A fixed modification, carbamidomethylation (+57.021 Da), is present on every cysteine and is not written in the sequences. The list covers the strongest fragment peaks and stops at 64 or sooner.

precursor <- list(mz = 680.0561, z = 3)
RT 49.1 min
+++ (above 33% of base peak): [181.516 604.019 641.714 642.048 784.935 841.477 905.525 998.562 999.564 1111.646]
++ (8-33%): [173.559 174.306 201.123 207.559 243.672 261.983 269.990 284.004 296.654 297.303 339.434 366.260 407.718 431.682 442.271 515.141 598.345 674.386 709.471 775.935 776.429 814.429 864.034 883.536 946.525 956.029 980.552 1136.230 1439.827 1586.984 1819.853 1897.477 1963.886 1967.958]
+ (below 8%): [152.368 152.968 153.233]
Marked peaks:
- y16(3+), 604.019
- y17(3+) iso1, 642.048
- y15(2+), 841.477
- y17(3+), 641.714
- y14(2+), 784.935
- y10, 1111.646
- y9 iso1, 999.564
- y9, 998.562
- y16(2+), 905.525
- y8(2+), 442.271
- y6, 709.471
- y8, 883.536
- prec-NH3(3+), 674.386
- b17(2+), 946.525
- b7, 814.429
- a2, 201.123
- y13, 1439.827
- y9-H2O, 980.552
- b7(2+), 407.718
- y14-NH3(2+), 776.429
- y14-H2O(2+), 775.935
Likeliest peptide: DIKLENTLLDSSPRPLVK - very strong
Calculated monoisotopic mass: 2037.1470 Da | Error: -0.3 ppm | Backbone bonds with an ion: 11 of 17 | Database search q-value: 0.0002 | Precursor neutral mass: 2037.146 Da | Residues whose order the peaks leave open: N6-T7, P13-V17

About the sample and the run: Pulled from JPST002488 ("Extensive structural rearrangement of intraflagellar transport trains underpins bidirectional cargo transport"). Origin (species): Chlamydomonas reinhardtii. The digestion used trypsin. The experiment used Orbitrap Eclipse as its mass spectrometer.